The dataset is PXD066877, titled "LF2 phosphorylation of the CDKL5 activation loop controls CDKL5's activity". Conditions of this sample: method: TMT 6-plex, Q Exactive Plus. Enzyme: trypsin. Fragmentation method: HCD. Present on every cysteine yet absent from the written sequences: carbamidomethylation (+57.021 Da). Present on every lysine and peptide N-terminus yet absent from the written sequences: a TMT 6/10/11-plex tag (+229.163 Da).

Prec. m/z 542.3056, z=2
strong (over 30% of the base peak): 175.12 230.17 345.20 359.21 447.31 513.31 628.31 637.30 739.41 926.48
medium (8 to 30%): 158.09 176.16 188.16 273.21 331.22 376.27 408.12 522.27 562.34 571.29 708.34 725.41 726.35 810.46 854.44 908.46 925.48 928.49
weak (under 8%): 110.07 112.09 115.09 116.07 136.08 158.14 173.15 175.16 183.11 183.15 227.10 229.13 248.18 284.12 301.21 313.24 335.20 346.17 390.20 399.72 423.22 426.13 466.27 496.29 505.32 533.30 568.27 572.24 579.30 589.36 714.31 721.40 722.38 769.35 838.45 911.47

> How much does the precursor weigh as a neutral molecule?
A neutral mass of 1082.597 Da follows from (m/z − 1.00728) × 2.

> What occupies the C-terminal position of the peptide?
Arginine, R.

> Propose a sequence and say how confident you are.
DPEGPIAR (0.95)

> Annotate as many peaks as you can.
112.09 is imm(R-NH3), 158.09 is y1-NH3, 175.12 is y1, 229.13 is y2-NH3, 230.17 is cleaved tag, 284.12 is internal PEG, 345.20 is b1, 496.29 is y5-NH3, 513.31 is y5, 533.30 is prec-H2O++, 571.29 is b3, 628.31 is b4, 721.40 is y7-H2O, 722.38 is y7-NH3, 739.41 is y7, 810.46 is a6, 838.45 is b6

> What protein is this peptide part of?
Uncharacterized protein (CHLRE_01g040600v5, A0A2K3E7E5), residues 1385 to 1392.

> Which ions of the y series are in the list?
y1, y5 and y7.